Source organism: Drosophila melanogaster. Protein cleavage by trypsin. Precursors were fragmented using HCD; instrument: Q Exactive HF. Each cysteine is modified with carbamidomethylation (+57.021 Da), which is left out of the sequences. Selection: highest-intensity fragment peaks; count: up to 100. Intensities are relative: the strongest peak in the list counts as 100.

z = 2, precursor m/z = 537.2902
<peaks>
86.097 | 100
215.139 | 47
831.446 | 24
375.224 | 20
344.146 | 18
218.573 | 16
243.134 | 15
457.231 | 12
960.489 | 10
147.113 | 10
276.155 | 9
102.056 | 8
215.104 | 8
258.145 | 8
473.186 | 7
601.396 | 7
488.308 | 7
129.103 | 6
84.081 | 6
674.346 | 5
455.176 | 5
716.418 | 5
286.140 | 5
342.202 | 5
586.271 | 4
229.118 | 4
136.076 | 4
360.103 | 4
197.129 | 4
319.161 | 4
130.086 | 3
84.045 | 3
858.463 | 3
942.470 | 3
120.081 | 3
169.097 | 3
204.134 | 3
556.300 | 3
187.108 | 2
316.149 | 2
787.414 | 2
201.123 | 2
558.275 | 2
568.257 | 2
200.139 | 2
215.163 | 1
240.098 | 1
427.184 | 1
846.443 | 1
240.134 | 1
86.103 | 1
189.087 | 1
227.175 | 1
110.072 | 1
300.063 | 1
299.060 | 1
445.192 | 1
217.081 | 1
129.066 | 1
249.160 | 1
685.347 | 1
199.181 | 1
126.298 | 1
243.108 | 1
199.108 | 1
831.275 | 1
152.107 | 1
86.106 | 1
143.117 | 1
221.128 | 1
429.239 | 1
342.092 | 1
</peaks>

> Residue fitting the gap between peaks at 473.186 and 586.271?
Measured gap 113.085 versus residue mass 113.084: a match to leucine or isoleucine (L/I).

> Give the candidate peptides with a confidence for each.
LEDDLIVEK
Probability correct: 0.98

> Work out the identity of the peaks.
147.113: y1
276.155: y2
375.224: y3
488.308: y4
601.396: y5
716.418: y6
831.446: y7
960.489: y8
243.134: b2
473.186: b4
586.271: b5
129.103: y1-H2O
130.086: y1-NH3
258.145: y2-H2O
942.470: y8-H2O
455.176: b4-H2O
568.257: b5-H2O
215.139: a2
445.192: a4
558.275: a5
199.181: int LI-CO
201.123: int DL-CO
227.175: int LI
229.118: int DL
342.092: int EDD-H2O
342.202: int DLI
344.146: int DDL
360.103: int EDD
457.231: int DDLI
84.045: immonium E-H2O
84.081: immonium K-NH3
86.097: immonium L/I
102.056: immonium E

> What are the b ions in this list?
b2, b4 and b5.

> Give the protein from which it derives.
Tropomyosin-1, isoforms 33/34 (Tm1, P49455), residues 256 to 264.

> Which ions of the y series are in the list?
y1, y2, y3, y4, y5, y6, y7 and y8.

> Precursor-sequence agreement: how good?
Compared with the calculated m/z (537.2899), the error amounts to +0.6 ppm.